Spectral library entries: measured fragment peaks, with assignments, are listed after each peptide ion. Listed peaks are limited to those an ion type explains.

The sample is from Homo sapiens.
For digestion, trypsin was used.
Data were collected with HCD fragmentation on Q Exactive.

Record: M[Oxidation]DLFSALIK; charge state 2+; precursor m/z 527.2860
86.097[1.00][imm L/I] 678.417[0.94][y6+] 263.069[0.71][b2+] 147.113[0.52][y1+] 531.349[0.52][y5+]
376.152[0.50][b3+] 260.197[0.39][y2+] 495.290[0.35][precursor-CH4SO++] 129.102[0.30][y1-H2O+] 791.503[0.30][y7+]
312.154[0.22][b3-CH4SO+] 272.160[0.20][int. SAL] 130.086[0.20][y1-NH3+] 199.072[0.19][b2-CH4SO+] 120.081[0.10][imm F]
906.535[0.10][y8+] 373.282[0.09][y3+] 444.318[0.09][y4+]
Est. probability: 0.99

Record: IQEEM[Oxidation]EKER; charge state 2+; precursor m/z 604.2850
86.097[1.00][imm L/I] 966.421[0.72][y7+] 539.230[0.61][y8-NH3++] 902.419[0.53][y7-CH4SO+] 242.150[0.52][b2+]
538.737[0.24][y8-H2O++] 837.373[0.18][y6+] 225.123[0.16][b2-NH3+] 175.120[0.15][y1+] 773.382[0.13][y6-CH4SO+]
708.335[0.11][y5+]
Est. probability: 0.99

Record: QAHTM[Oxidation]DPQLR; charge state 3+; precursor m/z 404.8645
513.315[1.00][y4+] 257.161[0.33][y4++] 110.072[0.32][imm H] 288.203[0.29][y2+] 416.262[0.27][y3+]
683.245[0.23][b6-NH3+] 175.119[0.23][y1+] 399.236[0.17][y3-NH3+] 84.045[0.15][imm Q-NH3] 421.182[0.14][b4-NH3+]
248.647[0.13][y4-NH3++] 320.134[0.13][b3-NH3+] 568.219[0.12][b5-NH3+] 101.071[0.10][a1+] 496.288[0.10][y4-NH3+]
210.603[0.10][b4-H2O++] 341.635[0.09][b6-H2O++] 628.338[0.09][y5+] 398.862[0.07][precursor-H2O+++] 226.118[0.07][int. PQ]
342.128[0.07][b6-NH3++]
Est. probability: 0.99